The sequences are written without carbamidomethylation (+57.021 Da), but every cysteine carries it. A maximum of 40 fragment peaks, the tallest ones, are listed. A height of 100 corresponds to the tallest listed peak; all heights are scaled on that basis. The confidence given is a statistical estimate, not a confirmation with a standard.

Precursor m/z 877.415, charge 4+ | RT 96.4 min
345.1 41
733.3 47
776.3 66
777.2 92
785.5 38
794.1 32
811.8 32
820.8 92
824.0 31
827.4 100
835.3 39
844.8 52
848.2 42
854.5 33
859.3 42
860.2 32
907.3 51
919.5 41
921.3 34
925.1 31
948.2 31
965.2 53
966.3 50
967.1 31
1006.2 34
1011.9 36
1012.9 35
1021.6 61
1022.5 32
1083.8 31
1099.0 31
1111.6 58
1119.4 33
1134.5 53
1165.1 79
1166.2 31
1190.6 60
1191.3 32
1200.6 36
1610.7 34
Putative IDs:
* IEFEQFLPMMQAISN(+0.98)NKDQGGYEDFVEGLR - 40%
* IEFEQFLPMMQAISNN(+0.98)KDQGGYEDFVEGLR - 35%
* IEFEQFLPMMQAISNNKDQ(+0.98)GGYEDFVEGLR - 10%
Positional isomers that this scan does not fully resolve.
Measured neutral mass: 3505.631 Da
Peaks accounted for (top candidate):
345.1,y3
794.1,b6
835.3,y7
907.3,b7
921.3,y16++
948.2,b16++
965.2,y17++
1011.9,b17++
1021.6,y18++
1190.6,b21++

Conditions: The proteins had been digested by trypsin. Fragmentation used: CID. MS2 resolution: low (0.5 m/z tolerance).